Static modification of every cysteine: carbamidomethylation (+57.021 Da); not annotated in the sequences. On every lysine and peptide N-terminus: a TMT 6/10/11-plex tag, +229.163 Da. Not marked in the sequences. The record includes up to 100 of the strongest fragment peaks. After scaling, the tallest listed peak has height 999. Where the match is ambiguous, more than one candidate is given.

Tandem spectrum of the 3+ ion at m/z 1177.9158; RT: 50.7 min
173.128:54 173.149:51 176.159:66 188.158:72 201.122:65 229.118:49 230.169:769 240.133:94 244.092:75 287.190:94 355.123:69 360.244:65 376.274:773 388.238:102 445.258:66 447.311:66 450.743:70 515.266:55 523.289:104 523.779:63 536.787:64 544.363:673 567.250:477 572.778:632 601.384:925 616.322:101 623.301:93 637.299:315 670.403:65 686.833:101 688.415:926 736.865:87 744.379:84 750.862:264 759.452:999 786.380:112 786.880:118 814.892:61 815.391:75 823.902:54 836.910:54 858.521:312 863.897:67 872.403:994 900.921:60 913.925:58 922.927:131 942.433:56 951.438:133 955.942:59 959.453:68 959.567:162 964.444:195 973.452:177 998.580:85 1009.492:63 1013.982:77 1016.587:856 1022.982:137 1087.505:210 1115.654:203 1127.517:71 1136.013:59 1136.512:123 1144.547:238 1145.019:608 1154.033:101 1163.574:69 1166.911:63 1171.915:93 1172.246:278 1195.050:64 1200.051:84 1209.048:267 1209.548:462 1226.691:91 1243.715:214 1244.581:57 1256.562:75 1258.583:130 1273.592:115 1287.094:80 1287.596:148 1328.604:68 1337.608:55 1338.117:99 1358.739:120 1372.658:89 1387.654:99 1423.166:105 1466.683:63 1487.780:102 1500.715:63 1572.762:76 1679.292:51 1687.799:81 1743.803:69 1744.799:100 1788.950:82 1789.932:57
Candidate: GTGGNQREDEVQAGDTTVEDQVGTVASGPAK (secure, 99%)
Modifications: only the fixed ones
Calculated monoisotopic mass: 3530.7491 Da
Precursor error: -6.6 ppm
Explained intensity: 86%
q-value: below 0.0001
Source protein: Leucine-rich repeat flightless-interacting protein 1 (Lrrfip1, Q3UZ39)
Protein's organism: Mus musculus
Annotated peaks:
376.27 → y1
447.31 → y2
544.36 → y3
601.38 → y4
688.42 → y5
759.45 → y6
858.52 → y7
959.57 → y8
1016.59 → y9
1115.65 → y10
1243.72 → y11
1358.74 → y12
1487.78 → y13
1788.95 → y16
1572.76 → y29++
287.19 → b1
388.24 → b2
445.26 → b3
616.32 → b5
744.38 → b6
450.74 → b7++
515.27 → b8++
1144.55 → b9
572.78 → b9++
1273.59 → b10
637.30 → b10++
1372.66 → b11
686.83 → b11++
1500.72 → b12
750.86 → b12++
786.38 → b13++
814.89 → b14++
1743.80 → b15
872.40 → b15++
922.93 → b16++
973.45 → b17++
1022.98 → b18++
1087.51 → b19++
1145.02 → b20++
1209.05 → b21++
1258.58 → b22++
1287.09 → b23++
1337.61 → b24++
670.40 → y5-H2O
998.58 → y9-H2O
1226.69 → y11-NH3
1127.52 → b9-NH3
1256.56 → b10-NH3
863.90 → b15-NH3++
913.93 → b16-H2O++
964.44 → b17-H2O++
1013.98 → b18-H2O++
1136.01 → b20-H2O++
1136.51 → b20-NH3++
1200.05 → b21-H2O++
1328.60 → b24-H2O++
360.24 → a2
1171.92 → precursor-H2O+++
1172.25 → precursor-NH3+++
173.13 → TV-CO internal
201.12 → TV internal
229.12 → EV internal
244.09 → DQ internal
230.17 → intact tag
786.88 → b13++ M+1
815.39 → b14++ M+1
1209.55 → b21++ M+1
1287.60 → b23++ M+1
1338.12 → b24++ M+1
1744.80 → b15 M+1

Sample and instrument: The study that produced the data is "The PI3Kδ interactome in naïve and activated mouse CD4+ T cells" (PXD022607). The material is from Mus musculus. The sample: material: CD4+ T cell blasts; extract: streptavidin affinity purification; mixed: p110δ-AviTag vs control pull-down, unstimulated vs TCR-stimulated. The protease used was trypsin. Tandem mass spectra were obtained on Q Exactive Plus by means of HCD fragmentation.